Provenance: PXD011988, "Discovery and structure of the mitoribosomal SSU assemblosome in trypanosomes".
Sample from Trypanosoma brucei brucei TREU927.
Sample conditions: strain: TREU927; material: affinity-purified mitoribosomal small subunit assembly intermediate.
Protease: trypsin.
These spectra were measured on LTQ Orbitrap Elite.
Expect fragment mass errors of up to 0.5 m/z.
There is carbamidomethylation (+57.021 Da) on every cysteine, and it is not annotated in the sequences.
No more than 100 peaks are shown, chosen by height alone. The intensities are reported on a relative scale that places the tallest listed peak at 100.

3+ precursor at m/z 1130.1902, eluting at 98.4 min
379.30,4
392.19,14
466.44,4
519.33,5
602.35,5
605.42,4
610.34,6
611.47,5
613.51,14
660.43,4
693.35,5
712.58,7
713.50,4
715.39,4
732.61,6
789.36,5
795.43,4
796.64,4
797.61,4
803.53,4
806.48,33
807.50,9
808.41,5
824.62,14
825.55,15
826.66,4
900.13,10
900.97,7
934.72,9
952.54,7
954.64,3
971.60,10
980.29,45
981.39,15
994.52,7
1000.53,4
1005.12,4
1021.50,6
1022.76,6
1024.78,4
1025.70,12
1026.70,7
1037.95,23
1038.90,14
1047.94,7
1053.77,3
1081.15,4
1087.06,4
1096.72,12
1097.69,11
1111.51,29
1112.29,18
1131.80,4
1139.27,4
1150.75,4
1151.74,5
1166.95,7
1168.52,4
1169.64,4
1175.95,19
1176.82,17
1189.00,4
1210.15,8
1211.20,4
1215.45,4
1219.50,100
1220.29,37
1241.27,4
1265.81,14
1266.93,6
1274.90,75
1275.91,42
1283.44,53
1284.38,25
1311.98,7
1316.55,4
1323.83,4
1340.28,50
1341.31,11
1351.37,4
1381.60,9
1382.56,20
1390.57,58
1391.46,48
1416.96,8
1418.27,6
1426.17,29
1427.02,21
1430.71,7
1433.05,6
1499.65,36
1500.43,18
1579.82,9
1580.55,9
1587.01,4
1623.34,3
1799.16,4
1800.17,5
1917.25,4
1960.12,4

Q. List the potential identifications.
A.
1. CACFATLQSEFDCPDFETLASLLVHTVEK [0.99]

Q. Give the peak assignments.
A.
mz,ion
392.19,b3
605.42,y11^2+
610.34,b5
613.51,y5
712.58,y6
713.50,y6 isotope
825.55,y7
826.66,y7 isotope
900.13,y16^2+
952.54,b8
980.29,y17^2+
1021.50,b9-H2O
1025.70,y9
1026.70,y9 isotope
1037.95,y18^2+
1096.72,y10
1111.51,y19^2+
1168.52,b10
1175.95,y20^2+
1219.50,y21^2+
1283.44,y22^2+
1381.60,y24-H2O^2+ or y24-NH3^2+
1390.57,y24^2+
1416.96,y25-H2O^2+
1426.17,y25^2+
1430.71,b12
1499.65,y26^2+
1587.01,y14

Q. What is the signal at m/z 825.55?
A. The signal at m/z 825.55 corresponds to y7, namely the last 7 residues (LVHTVEK), charge 1+.